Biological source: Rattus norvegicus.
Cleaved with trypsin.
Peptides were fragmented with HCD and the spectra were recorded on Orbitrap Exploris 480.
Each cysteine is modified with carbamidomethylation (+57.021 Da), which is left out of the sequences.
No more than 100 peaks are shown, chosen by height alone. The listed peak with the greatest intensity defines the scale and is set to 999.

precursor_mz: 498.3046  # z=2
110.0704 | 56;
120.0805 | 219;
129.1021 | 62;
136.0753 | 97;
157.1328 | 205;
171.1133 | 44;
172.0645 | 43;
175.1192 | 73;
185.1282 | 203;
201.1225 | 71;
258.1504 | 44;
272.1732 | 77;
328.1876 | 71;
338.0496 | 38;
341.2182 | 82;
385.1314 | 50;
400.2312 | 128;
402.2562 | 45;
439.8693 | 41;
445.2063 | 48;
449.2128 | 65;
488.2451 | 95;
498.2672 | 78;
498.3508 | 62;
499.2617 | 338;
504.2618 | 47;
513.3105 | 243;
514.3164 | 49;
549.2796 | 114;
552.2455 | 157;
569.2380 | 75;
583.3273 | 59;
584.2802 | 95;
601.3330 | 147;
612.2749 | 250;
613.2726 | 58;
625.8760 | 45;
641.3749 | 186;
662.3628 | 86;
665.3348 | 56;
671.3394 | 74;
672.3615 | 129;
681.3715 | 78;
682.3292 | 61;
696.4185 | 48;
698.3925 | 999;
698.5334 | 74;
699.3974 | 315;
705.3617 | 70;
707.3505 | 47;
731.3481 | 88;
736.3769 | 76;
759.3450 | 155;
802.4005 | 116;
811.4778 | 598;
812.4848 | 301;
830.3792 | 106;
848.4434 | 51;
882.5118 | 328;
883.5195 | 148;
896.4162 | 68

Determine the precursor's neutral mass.
Using (m/z − 1.00728) × 2, the mass is 994.595 Da.

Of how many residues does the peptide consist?
The peptide is 9 residues long.

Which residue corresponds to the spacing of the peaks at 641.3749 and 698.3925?
A gap of 57.0176 fits glycine (G), residue mass 57.0215.

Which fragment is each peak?
y2 272.1732; y3 400.2312; y4 513.3105; y5 641.3749; y6 698.3925; y7 811.4778; y8 882.5118; b2 185.1282; y6-NH3 681.3715; a2 157.1328; int(LG) 171.1133; y4 13C 514.3164; y6 13C 699.3974; y7 13C 812.4848; y8 13C 883.5195

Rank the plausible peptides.
LALGQLQRP
Posterior probability: 99%
Also possible: none close

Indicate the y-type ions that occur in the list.
y2, y3, y4, y5, y6, y7 and y8.